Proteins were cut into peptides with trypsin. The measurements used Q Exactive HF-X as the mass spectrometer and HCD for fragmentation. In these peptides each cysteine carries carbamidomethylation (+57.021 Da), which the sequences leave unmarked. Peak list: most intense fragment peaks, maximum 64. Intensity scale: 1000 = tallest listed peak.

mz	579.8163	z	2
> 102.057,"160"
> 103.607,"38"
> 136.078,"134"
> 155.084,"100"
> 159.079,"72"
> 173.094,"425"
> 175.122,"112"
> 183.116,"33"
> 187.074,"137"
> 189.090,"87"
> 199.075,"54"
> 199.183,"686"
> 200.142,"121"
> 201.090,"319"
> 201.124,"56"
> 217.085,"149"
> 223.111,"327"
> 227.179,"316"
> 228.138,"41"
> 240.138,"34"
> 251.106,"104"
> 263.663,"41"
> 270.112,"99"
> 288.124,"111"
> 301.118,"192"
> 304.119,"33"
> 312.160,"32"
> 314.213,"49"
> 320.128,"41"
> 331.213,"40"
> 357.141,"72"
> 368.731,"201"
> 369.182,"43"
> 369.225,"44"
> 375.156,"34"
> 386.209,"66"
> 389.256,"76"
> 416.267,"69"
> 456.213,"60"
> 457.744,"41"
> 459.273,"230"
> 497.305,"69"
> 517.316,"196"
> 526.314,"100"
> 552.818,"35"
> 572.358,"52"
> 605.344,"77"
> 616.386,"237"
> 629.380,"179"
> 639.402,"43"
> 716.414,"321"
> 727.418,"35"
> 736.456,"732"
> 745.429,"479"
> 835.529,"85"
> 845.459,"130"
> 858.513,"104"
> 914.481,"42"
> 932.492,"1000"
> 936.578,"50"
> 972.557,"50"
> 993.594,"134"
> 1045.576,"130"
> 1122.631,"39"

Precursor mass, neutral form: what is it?
The m/z less the proton mass (1.00728), all multiplied by 2, is 1157.618 Da.

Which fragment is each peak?
175.12	y1 +R
416.27	y4 +GAI
517.32	y5 +T
616.39	y6 +V
745.43	y7 +E
858.51	y8 +I
972.56	y9 +N
187.07	b2 +GE
301.12	b3 +N
727.42	y7-H2O
159.08	a2
102.06	immonium E

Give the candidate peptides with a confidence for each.
GENIEVTGAIR
Conf.: secure
Other possibilities: -
Probably mixed in: ILSESGIGAGVR (2+, m/z 579.84): b2 227.18, b3 314.21, y3 331.21, y5 459.27, y6 572.36, y7 629.38, y8 716.41, y9 845.46, y10 932.49, y11 1045.58